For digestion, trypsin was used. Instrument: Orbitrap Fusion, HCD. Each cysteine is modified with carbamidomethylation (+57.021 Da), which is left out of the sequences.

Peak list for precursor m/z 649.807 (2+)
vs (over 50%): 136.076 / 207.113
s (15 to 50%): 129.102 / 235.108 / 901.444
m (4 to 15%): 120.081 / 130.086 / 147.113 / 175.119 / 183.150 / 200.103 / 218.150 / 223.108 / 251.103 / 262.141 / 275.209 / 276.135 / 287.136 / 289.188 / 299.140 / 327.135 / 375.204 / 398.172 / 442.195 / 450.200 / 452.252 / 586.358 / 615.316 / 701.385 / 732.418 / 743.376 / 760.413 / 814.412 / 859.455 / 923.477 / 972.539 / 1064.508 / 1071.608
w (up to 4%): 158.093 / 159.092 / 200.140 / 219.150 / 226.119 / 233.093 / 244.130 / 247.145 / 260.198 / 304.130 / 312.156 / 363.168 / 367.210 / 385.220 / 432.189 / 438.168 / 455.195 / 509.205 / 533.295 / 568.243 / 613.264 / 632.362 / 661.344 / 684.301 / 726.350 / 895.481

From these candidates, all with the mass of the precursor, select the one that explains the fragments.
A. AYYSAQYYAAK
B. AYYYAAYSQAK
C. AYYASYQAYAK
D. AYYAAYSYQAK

A
Series b and y, matched ions: 12 for A, 6 for B, 8 for C and 6 for D.

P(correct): 99%
Peak annotations: 136.076 is imm(Y), 207.113 is a2+, 129.102 is y1-H2O+, 235.108 is b2+, 901.444 is y8+, 452.252 is y4+, 147.113 is y1+, 289.188 is y3+, 615.316 is y5+, 814.412 is y7+, 1064.508 is y9+, 299.140 is int(YY-CO), 450.200 is int(YSAQ), 218.150 is y2+, 398.172 is b3+, 130.086 is y1-NH3+, 287.136 is int(SAQ), 223.108 is int(YS-CO), 200.103 is int(AQ), 251.103 is int(YS), 327.135 is int(YY), 743.376 is y6+, 363.168 is int(AQY), 726.350 is y6-NH3+, 233.093 is int(YS-H2O), 200.140 is y2-H2O+, 455.195 is int(QYY), 684.301 is b6+